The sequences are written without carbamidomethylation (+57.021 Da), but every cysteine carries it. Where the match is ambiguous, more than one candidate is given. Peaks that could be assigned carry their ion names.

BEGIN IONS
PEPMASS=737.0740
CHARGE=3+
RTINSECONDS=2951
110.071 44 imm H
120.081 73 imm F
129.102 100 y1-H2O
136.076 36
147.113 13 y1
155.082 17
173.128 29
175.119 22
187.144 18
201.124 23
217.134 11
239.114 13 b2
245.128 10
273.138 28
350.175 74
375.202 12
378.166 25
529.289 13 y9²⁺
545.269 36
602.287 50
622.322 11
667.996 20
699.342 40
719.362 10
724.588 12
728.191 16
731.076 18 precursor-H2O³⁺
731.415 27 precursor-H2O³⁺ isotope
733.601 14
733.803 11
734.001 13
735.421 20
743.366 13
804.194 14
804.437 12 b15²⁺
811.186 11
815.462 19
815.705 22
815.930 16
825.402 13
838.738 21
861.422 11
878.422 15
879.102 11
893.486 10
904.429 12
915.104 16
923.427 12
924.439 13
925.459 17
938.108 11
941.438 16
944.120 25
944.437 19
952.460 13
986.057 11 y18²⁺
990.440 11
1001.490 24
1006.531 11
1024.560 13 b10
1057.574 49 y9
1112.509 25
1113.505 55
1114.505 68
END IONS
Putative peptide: HTGKPSGIFVKPINMVNLEK (confidence 90%)
Modified residues: none; Precursor error: -3.9 ppm; Bond coverage: 5 of 19; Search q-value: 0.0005; Protein match: Exostosin-like 2 (Extl2, Q9ES89); Protein positions: 256-275; Organism: Mus musculus; Measured neutral mass: 2208.200 Da; Order taken from the database: H1-T2, G3-V10, P12-M15, V16-E19

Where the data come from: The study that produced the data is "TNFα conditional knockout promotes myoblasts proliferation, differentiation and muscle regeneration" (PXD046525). Taxonomy: Mus musculus. Sample details: material: primary myoblasts; genotype: floxed control (Tnf flox); time: 2 days differentiation; extract: nuclear protein fraction. The peptides result from digestion with trypsin. MS2 spectra: HCD, acquired on Orbitrap Exploris 480.